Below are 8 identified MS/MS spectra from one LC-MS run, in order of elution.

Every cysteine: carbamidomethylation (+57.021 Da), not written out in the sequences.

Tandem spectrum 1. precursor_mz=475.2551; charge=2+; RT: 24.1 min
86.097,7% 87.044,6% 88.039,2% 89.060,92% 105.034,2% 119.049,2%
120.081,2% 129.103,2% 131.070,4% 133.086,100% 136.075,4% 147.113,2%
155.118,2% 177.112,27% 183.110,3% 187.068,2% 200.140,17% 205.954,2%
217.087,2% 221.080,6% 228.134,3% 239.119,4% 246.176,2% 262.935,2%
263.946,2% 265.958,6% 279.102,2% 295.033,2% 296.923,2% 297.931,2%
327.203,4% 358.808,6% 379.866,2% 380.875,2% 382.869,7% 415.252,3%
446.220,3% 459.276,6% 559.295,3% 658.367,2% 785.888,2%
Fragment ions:
86.10 → imm L/I
129.10 → y1-H2O
147.11 → y1
200.14 → a2
228.13 → b2
327.20 → b3
Putative IDs:
1. NLVLSEM[Oxidation]K, 0.90
Backbone bonds with an ion: 3 of 7
Species: Streptococcus pneumoniae
Order taken from the database: N1-L2, L4-M7

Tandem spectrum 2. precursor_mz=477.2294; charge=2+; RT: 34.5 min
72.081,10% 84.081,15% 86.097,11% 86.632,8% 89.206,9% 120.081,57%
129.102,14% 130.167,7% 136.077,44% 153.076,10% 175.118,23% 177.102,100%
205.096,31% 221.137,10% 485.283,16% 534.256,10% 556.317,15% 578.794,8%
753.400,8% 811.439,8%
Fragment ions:
72.08 → imm V
120.08 → imm F
175.12 → y1
177.10 → a2
205.10 → b2
485.28 → y4-CH4SO
556.32 → y5-CH4SO
Putative IDs:
1. GFEAVM[Oxidation]QR, 0.90
Backbone bonds with an ion: 2 of 7
Species: Streptococcus pneumoniae
Order taken from the database: G1-F2, E3-Q7

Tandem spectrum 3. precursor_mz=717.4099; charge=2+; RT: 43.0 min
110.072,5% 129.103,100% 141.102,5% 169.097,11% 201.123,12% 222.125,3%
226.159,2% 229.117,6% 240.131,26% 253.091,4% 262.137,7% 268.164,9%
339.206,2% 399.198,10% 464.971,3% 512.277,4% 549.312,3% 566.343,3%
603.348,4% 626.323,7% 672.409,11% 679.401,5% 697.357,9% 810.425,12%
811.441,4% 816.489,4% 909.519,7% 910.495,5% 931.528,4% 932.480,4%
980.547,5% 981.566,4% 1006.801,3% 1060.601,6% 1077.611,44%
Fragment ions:
110.07 → imm H
201.12 → a2
229.12 → b2
262.14 → y2
268.16 → internal PAV
339.21 → b3-H2O
399.20 → y3
512.28 → y4
603.35 → y11++
626.32 → y5
697.36 → y6
909.52 → y8
980.55 → y9
1077.61 → y10
Putative IDs:
1. VEKPAVIANLHDK, 0.99
Backbone bonds with an ion: 9 of 12
Species: Streptococcus pneumoniae
Order taken from the database: V1-E2, V6-I7, D12-K13

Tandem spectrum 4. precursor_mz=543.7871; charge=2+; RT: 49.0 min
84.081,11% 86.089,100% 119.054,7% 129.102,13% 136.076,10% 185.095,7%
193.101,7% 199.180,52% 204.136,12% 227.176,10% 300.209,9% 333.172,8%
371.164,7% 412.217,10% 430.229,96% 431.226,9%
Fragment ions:
84.08 → imm K-NH3
129.10 → y1-H2O
199.18 → a2
204.14 → y2
227.18 → b2
333.17 → y3
412.22 → y4-H2O
430.23 → y4
Putative IDs:
1. LLDSLDPEGK, 0.90
Backbone bonds with an ion: 4 of 9
Species: Streptococcus pneumoniae
Order taken from the database: D3-D6, G9-K10

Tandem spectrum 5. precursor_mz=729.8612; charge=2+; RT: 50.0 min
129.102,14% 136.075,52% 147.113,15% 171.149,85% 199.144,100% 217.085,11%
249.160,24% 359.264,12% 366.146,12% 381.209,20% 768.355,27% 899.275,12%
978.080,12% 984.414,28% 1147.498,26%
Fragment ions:
129.10 → y1-H2O
136.08 → imm Y
147.11 → y1
171.15 → a2
199.14 → b2
381.21 → y3
768.36 → y7
984.41 → y9
1147.50 → y10
Putative IDs:
1. VVLYTDNASDYAK, 0.99
Backbone bonds with an ion: 6 of 12
Species: Streptococcus pneumoniae
Order taken from the database: T5-D6, N7-D10, Y11-A12

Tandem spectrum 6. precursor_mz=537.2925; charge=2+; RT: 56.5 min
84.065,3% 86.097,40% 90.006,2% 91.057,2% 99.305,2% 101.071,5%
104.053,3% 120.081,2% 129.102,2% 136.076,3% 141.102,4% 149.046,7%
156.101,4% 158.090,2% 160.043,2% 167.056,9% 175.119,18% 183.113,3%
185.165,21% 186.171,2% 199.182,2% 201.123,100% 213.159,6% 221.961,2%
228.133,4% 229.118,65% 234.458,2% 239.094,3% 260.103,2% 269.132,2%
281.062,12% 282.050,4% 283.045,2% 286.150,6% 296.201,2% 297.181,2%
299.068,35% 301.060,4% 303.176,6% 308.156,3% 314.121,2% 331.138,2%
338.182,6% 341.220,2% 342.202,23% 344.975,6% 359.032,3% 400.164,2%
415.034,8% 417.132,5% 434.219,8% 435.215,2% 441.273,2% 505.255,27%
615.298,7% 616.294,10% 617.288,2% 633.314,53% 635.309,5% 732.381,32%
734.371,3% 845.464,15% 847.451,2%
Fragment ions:
86.10 → imm L/I
101.07 → imm Q
104.05 → imm M
158.09 → y1-NH3
175.12 → y1
185.17 → internal LV-CO
201.12 → a2
213.16 → internal LV
228.13 → internal VQ
229.12 → b2
286.15 → y2-NH3
303.18 → y2
341.22 → internal LVQ
342.20 → b3
434.22 → y3
441.27 → b4
505.26 → y4
633.31 → y5
732.38 → y6
845.46 → y7
Putative IDs:
1. DILVQAMQR, 0.99
Backbone bonds with an ion: 7 of 8
Species: Streptococcus pneumoniae
Order taken from the database: D1-I2

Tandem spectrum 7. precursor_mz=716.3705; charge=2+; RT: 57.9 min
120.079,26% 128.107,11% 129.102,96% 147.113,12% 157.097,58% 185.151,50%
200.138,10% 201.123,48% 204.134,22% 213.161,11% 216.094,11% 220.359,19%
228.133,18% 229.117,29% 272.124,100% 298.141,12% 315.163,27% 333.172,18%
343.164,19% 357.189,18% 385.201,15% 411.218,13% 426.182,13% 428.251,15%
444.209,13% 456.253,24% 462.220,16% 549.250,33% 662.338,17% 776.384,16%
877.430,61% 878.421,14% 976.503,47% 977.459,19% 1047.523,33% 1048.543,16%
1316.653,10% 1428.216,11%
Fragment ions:
129.10 → a2
147.11 → y1
157.10 → b2
200.14 → internal NL-CO
201.12 → internal VT
204.13 → y2
228.13 → internal NL
229.12 → internal DL
272.12 → b3
315.16 → y3-H2O
333.17 → y3
385.20 → b4
428.25 → a5
444.21 → y4-H2O
456.25 → b5
462.22 → y4
549.25 → y5
662.34 → y6
776.38 → y7
877.43 → y8
976.50 → y9
1047.52 → y10
Putative IDs:
1. GVDLAVTNLSEEGK, 0.99
Backbone bonds with an ion: 12 of 13
Species: Streptococcus pneumoniae
Order taken from the database: G1-V2

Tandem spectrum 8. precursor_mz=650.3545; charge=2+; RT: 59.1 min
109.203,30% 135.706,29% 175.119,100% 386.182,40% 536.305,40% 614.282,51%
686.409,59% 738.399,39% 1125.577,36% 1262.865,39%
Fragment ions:
175.12 → y1
386.18 → b3
614.28 → b5
686.41 → y6
1125.58 → b10
Putative IDs:
1. NDRIDGLLIDR, 0.90
Backbone bonds with an ion: 3 of 10
Species: Streptococcus pneumoniae
Order taken from the database: N1-R3, I4-D5, G6-D10

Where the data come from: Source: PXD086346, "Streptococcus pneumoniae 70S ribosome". Taxonomy: Streptococcus pneumoniae TIGR4. Sample conditions: strain: TIGR4; material: purified 70S ribosome; genotype: wild type; extract: in-gel trypsin digest, three gel slices. Protease used: trypsin. Source instrument: Q Exactive HF.